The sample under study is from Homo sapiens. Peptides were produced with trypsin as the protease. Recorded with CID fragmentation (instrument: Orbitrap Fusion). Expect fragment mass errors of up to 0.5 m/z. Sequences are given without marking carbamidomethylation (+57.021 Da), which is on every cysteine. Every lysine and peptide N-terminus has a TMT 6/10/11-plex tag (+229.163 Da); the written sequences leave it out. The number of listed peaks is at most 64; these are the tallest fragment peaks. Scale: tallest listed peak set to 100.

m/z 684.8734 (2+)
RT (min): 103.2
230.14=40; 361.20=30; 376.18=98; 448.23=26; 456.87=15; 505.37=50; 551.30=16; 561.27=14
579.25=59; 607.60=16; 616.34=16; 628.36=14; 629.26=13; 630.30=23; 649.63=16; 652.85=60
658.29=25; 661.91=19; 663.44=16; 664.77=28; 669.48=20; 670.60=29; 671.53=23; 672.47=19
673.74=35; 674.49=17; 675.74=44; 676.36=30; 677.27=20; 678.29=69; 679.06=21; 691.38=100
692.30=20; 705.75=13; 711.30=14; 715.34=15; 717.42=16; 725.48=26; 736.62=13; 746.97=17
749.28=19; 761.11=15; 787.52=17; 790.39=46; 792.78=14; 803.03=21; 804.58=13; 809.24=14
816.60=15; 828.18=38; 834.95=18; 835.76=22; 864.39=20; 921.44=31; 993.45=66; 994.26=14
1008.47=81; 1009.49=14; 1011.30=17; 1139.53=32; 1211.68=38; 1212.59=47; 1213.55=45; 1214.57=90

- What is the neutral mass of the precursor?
  In daltons, 1367.732, from (m/z − 1.00728) × 2.

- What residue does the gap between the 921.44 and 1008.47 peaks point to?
  A difference of 87.03 is observed; it matches serine (S), residue mass 87.03.

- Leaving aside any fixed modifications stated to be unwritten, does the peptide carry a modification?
  No, none.

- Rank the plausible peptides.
  MSMVWEK, probability 99%

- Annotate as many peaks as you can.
  y1 (376.18), y2 (505.37), y3 (691.38), y4 (790.39), y5 (921.44), y6 (1008.47), b1 (361.20), b2 (448.23), b3 (579.25), b4 (678.29), b5 (864.39), b6 (993.45), b3-H2O (561.27), a3 (551.30), parent-H2O²⁺ (675.74), y3+i (692.30), b6+i (994.26), y6+i (1009.49)

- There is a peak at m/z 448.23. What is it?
  Ion b2 is the peak at m/z 448.23: the first 2 residues (MS), charge 1+.

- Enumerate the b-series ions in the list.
  b1, b2, b3, b4, b5 and b6.

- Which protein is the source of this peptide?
  Dihydropyrimidinase-related protein 4 (DPYSL4, O14531), residues 362 to 368.

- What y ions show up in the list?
  y1, y2, y3, y4, y5 and y6.